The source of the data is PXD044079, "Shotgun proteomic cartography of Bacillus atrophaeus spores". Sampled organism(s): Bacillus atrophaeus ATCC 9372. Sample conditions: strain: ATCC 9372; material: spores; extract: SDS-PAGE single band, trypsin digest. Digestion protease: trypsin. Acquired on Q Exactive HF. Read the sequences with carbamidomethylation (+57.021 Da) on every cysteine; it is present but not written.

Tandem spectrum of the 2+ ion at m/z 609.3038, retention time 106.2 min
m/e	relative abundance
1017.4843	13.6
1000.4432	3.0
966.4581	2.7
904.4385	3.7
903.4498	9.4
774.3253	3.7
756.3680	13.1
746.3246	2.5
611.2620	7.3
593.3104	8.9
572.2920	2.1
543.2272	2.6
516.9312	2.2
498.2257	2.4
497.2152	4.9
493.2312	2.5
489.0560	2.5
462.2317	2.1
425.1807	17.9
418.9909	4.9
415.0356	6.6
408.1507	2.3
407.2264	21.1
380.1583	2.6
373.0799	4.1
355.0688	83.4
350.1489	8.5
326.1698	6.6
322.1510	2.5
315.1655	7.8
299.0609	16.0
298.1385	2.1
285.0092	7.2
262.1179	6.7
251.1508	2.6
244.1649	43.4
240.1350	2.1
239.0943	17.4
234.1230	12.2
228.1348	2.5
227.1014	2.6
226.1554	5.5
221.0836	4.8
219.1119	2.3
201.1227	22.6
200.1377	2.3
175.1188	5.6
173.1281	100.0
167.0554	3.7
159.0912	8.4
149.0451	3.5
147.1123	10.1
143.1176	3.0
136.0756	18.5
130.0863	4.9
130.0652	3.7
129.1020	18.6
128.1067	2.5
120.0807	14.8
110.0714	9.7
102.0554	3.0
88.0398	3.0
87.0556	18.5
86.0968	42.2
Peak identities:
* 147.1123 = y1 +K
* 244.1649 = y2 +P
* 407.2264 = y3 +Y
* 593.3104 = y4 +W
* 756.3680 = y5 +Y
* 903.4498 = y6 +F
* 1017.4843 = y7 +N
* 201.1227 = b2 +SL
* 315.1655 = b3 +N
* 462.2317 = b4 +F
* 129.1020 = y1-H2O
* 130.0863 = y1-NH3
* 226.1554 = y2-H2O
* 1000.4432 = y7-NH3
* 298.1385 = b3-NH3
* 173.1281 = a2
* 200.1377 = internal LN-CO
* 228.1348 = internal LN
* 234.1230 = internal NF-CO
* 262.1179 = internal NF
* 350.1489 = internal YW
* 425.1807 = internal NFY
* 497.2152 = internal FYW
* 611.2620 = internal NFYW
* 86.0968 = L/I immonium
* 87.0556 = N immonium
* 120.0807 = F immonium
* 136.0756 = Y immonium
* 159.0912 = W immonium
Hits:
- SLNFYWYPK, 0.99
PTMs: none
Theoretical neutral mass: 1216.5917 Da
Precursor error: +1.1 ppm
Intensity explained: 66%
Protein: Oxidoreductase with thioredoxin domain (BATR1942_14325, A0ABN3ZE97)
Observed mass: 1216.593 Da
Order taken from the database: S1-L2